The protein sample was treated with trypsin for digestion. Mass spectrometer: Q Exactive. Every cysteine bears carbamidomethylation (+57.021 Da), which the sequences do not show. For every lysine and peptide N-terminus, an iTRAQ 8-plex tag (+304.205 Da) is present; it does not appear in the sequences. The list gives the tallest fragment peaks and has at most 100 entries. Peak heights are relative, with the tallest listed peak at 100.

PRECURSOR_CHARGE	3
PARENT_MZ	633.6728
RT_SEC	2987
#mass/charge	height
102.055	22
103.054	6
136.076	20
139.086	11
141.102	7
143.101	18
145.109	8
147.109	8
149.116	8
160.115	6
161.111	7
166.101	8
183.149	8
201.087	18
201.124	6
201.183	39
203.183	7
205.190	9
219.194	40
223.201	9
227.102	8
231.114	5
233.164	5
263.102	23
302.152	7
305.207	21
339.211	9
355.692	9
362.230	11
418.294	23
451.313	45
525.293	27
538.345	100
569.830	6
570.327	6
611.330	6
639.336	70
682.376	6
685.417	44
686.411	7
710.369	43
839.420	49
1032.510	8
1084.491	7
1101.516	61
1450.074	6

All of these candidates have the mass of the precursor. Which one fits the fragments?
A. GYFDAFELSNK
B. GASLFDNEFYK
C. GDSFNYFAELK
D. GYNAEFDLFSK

D, that is, GYNAEFDLFSK.

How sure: 0.99
Explained peaks:
102.055	Imm-E
136.076	Imm-Y
201.087	internal AE
263.102	internal FD
362.230	b(1)
451.313	y(1)
525.293	b(2)
538.345	y(2)
611.330	a(3)
639.336	b(3)
682.376	a(4)
685.417	y(3)
710.369	b(4)
839.420	b(5)
1084.491	b(7)-NH3
1101.516	b(7)